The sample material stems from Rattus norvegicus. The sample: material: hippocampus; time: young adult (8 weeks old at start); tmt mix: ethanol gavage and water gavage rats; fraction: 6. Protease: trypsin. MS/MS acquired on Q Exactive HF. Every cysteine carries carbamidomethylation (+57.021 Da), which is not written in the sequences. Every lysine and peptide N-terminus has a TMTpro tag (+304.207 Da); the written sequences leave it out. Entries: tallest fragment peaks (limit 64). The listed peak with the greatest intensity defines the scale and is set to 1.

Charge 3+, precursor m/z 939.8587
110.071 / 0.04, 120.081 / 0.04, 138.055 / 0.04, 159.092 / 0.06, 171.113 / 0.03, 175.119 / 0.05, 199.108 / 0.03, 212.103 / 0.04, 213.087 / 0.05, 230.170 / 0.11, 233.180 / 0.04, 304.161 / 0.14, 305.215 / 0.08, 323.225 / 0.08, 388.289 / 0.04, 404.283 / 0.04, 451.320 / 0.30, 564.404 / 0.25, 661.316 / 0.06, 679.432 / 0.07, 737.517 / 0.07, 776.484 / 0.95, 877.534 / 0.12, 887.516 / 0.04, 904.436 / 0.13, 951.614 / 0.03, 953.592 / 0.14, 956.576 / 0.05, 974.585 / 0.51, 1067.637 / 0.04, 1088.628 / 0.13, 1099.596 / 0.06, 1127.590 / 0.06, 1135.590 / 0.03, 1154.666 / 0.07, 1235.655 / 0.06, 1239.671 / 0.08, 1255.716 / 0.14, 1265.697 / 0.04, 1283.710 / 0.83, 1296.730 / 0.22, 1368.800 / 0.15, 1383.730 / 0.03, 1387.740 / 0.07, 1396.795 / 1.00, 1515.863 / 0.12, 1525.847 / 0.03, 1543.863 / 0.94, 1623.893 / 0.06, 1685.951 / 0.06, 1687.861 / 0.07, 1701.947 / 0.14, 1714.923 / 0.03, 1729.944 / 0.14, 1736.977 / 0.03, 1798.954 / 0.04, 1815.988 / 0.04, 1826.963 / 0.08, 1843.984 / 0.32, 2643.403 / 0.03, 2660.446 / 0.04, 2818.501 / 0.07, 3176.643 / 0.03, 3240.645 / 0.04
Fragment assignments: 451.320 [y1] | 564.404 [y2] | 679.432 [y3] | 776.484 [y4] | 877.534 [y5] | 974.585 [y6] | 1088.628 [y7] | 737.517 [b1] | 953.592 [b3] | 1067.637 [b4] | 1154.666 [b5] | 1283.710 [b6] | 1396.795 [b7] | 1543.863 [b8] | 1729.944 [b9] | 1843.984 [b10] | 1127.590 [b14++] | 956.576 [y6-H2O] | 1265.697 [b6-H2O] | 1525.847 [b8-H2O] | 1826.963 [b10-NH3] | 1255.716 [a6] | 1368.800 [a7] | 1515.863 [a8] | 1701.947 [a9] | 1815.988 [a10] | 171.113 [int(PT-CO)] | 199.108 [int(PT)] | 212.103 [int(NP)] | 213.087 [int(PD)] | 120.081 [immonium F] | 159.092 [immonium W] | 305.215 [intact tag]
Peptide call: KTDNSEIFWNPTPDIK, confident, 99%
Modifications: only the fixed ones; Calculated monoisotopic mass: 2816.5530 Da; Explained intensity: 79%; Cleavages seen: 14 of 15; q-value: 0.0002; From protein: Oxysterol-binding protein (Osbpl8, A0A0G2JXN8); Protein positions: 670-685; Neutral mass: 2816.554 Da; Residues the ladder does not order: T2-D3